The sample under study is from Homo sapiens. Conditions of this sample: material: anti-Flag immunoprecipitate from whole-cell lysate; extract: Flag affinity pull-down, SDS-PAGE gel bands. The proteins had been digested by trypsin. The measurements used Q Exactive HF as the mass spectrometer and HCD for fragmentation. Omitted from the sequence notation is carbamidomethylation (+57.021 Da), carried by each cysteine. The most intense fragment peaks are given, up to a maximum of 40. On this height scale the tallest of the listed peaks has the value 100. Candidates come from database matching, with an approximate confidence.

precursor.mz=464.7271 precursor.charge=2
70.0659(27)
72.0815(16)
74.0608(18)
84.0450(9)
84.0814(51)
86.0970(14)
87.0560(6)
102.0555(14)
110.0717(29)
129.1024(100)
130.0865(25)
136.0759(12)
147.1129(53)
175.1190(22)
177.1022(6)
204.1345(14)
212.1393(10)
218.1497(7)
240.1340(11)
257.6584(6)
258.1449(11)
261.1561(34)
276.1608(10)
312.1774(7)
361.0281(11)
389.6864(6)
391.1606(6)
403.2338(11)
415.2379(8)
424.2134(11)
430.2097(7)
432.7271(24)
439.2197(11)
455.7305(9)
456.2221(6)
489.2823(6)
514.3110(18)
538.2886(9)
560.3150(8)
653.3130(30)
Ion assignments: 147.1129 = y1, 276.1608 = y2, 439.2197 = y3, 538.2886 = y4, 653.3130 = y5, 391.1606 = b3, 129.1024 = y1-18, 130.0865 = y1-17, 258.1449 = y2-18, 212.1393 = b2-64, 432.7271 = precursor-64^2, 72.0815 = Imm-V, 84.0450 = Imm-E-18, 84.0814 = Imm-K-17, 102.0555 = Imm-E, 136.0759 = Imm-Y
Match: M(+15.99)KDVYEK
Posterior probability: 99%
Modifications: oxidation on M1; Formula: C40H65N9O14S; Theoretical neutral mass: 927.4372 Da; Mass error: +2.7 ppm